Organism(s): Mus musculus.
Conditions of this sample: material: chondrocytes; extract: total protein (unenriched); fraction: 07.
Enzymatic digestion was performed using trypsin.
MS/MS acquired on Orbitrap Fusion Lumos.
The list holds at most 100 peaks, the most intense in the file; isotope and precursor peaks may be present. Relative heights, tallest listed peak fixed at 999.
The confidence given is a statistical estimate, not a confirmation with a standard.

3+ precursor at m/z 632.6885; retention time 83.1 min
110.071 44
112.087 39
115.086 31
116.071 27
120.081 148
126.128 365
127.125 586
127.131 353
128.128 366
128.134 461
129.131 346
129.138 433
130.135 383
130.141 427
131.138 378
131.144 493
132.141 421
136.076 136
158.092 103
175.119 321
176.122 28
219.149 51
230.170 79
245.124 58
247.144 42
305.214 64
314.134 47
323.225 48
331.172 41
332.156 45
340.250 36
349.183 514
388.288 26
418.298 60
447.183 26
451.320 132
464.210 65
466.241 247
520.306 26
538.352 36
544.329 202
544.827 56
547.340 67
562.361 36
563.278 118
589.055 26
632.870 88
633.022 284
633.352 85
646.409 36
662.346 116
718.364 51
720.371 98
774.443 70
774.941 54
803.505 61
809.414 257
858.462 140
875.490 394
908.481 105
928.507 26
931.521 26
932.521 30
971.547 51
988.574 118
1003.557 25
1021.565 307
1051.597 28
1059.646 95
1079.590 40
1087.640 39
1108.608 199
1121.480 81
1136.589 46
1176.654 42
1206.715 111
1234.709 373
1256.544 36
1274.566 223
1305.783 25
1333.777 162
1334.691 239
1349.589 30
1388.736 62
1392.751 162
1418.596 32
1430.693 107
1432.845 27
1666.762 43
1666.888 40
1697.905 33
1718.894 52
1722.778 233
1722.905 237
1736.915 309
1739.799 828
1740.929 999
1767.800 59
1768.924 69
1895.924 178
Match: [+304.2071]-TRPTDLVFVVDSSR, near certain, 99%
PTMs: a TMTpro tag on the N-terminus
Theoretical neutral mass: 1895.0437 Da
Precursor mass error: -0.0 ppm
Share of listed intensity explained: 62%
Bonds covered: 10 of 13
From protein: Matrilin-1 (Matn1, P51942)
Observed mass: 1895.044 Da
Peak annotations: imm(R-NH3) (112.087); imm(F) (120.081); tag reporter (126.128); tag reporter (127.125); tag reporter (127.131); tag reporter (128.128); tag reporter (128.134); tag reporter (129.131); tag reporter (129.138); tag reporter (130.135); tag reporter (130.141); tag reporter (131.138); tag reporter (131.144); tag reporter (132.141); y1-NH3 (158.092); y1 (175.119); y1 M+1 (176.122); internal VF-CO (219.149); y2-NH3 (245.124); internal VF (247.144); cleaved tag (305.214); internal PTD (314.134); y3-H2O (331.172); y3-NH3 (332.156); y3 (349.183); y4-NH3 (447.183); y4 (464.210); b7²⁺ (544.329); b7²⁺ M+1 (544.827); b2 (562.361); y5 (563.278); y6 (662.346); b11²⁺ (774.443); b11²⁺ M+1 (774.941); y7 (809.414); b5-NH3 (858.462); b5 (875.490); y8 (908.481); b6-NH3 (971.547); b6 (988.574); y9-H2O (1003.557); y9 (1021.565); a7 (1059.646); b7 (1087.640); y10 (1136.589); a8 (1206.715); b8 (1234.709); a9 (1305.783); b9 (1333.777); y12 (1334.691); b10 (1432.845)